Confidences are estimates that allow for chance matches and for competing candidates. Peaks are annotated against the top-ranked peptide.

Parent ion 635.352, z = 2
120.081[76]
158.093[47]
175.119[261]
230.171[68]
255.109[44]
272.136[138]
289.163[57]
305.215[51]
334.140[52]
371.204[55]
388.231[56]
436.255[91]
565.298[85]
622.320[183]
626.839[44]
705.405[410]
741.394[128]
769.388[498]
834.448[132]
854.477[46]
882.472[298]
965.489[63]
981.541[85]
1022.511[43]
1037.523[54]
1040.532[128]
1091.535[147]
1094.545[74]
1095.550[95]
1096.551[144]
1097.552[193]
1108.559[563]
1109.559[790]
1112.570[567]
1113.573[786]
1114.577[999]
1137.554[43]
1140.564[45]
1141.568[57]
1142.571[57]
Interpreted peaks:
y1 +R: 175.119
y2 +N: 289.163
y3 +V: 388.231
y6 +GFI: 705.405
y7 +E: 834.448
b1 +[+304.2071]-M: 436.255
b2 +E: 565.298
b3 +G: 622.320
b4 +F: 769.388
b5 +I: 882.472
b6 +V: 981.541
y1-NH3: 158.093
y2-NH3: 272.136
y3-NH3: 371.204
a4: 741.394
a5: 854.477
parent-NH3++: 626.839
internal-EGF: 334.140
immonium F: 120.081
cleaved tag: 305.215
Assignment: [+304.2071]-MEGFIVNR
Confidence: near certain
Other possibilities: none found
Mods: a TMTpro tag on the N-terminus
Formula: C50[13C]7H93N13[15N]2O15S
Calculated monoisotopic mass: 1268.6872 Da
Intensity explained: 36%
Bond coverage: 7 of 7
Protein's organism: Mus musculus
Precursor neutral mass: 1268.689 Da
Order not fixed by the main ion series: none

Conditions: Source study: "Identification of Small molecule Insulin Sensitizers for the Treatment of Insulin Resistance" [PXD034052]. Organism(s): Mus musculus. Sample details: multiplex: pooled TMTpro-16plex channels of mixed experimental conditions. Digestion: trypsin. Instrument used: Orbitrap Eclipse. Fragmentation used: HCD.